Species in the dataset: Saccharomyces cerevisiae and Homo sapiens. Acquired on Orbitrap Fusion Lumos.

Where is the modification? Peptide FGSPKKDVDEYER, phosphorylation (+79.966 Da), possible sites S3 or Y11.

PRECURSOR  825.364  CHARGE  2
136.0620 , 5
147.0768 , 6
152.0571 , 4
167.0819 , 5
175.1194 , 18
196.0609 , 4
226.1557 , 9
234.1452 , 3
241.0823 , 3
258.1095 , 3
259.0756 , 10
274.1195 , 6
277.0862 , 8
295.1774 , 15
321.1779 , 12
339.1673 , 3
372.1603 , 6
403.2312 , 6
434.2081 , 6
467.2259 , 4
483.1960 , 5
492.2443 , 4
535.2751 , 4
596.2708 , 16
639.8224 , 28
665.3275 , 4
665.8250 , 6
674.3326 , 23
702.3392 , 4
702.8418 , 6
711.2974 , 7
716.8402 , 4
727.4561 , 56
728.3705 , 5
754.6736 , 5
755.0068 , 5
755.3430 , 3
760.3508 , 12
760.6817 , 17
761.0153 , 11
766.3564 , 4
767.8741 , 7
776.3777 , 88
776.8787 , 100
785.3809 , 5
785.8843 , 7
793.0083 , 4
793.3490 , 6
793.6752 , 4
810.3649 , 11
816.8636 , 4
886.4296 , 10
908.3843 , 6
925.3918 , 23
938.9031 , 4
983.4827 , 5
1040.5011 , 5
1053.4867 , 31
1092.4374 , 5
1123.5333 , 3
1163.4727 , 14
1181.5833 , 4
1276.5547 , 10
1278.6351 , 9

Looking at y10²⁺ at 639.8224, y7 at 925.3918 and y8 at 1053.4867, the match is with S3, not with Y11. So it is S3: FGS(+79.97)PKKDVDEYER.

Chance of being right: 99%
What each peak is: [(175.1194, "y1"), (274.1195, "b3-H3PO4"), (467.2259, "y3"), (596.2708, "y4"), (639.8224, "y10²⁺"), (674.3326, "y11-H3PO4²⁺"), (702.8418, "y12-H3PO4²⁺"), (711.2974, "y5"), (776.3777, "precursor-H3PO4²⁺"), (776.8787, "precursor-H3PO4²⁺ M+1"), (810.3649, "y6"), (925.3918, "y7"), (1053.4867, "y8"), (1181.5833, "y9"), (1278.6351, "y10")]